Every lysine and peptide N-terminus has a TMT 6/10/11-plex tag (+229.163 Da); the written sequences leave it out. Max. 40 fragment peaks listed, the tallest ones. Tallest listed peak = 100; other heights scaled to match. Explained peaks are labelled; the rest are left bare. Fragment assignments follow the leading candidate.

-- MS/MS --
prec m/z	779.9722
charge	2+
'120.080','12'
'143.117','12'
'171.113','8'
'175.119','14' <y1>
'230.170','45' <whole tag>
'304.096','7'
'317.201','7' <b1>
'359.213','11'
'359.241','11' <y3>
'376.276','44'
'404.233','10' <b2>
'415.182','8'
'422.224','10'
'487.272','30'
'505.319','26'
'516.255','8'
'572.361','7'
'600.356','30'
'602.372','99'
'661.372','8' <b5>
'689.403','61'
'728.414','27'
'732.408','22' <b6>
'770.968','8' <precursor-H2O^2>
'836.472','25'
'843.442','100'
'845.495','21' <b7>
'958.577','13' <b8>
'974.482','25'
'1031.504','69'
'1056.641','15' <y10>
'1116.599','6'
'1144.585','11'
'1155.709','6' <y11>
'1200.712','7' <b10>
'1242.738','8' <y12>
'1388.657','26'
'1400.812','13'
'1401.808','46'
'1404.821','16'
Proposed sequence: SSVGTALLLELAR
Estimated confidence: 99%
Also possible: -
Chemical formula: C66[13C]4H124N17[15N]O21; Calculated mass: 1557.9293 Da; Mass error: +0.4 ppm; Share of listed intensity explained: 21%; Bonds covered: 9 of 12; Measured neutral mass: 1557.930 Da; Residues whose order the peaks leave open: G4-T5, L9-E10, L11-A12

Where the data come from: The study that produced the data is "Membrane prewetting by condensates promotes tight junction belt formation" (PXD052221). The origin of the sample is Canis lupus familiaris. Sample conditions: strain: MDCK-II. Protein cleavage by trypsin. The peptides were measured on Orbitrap Fusion Lumos.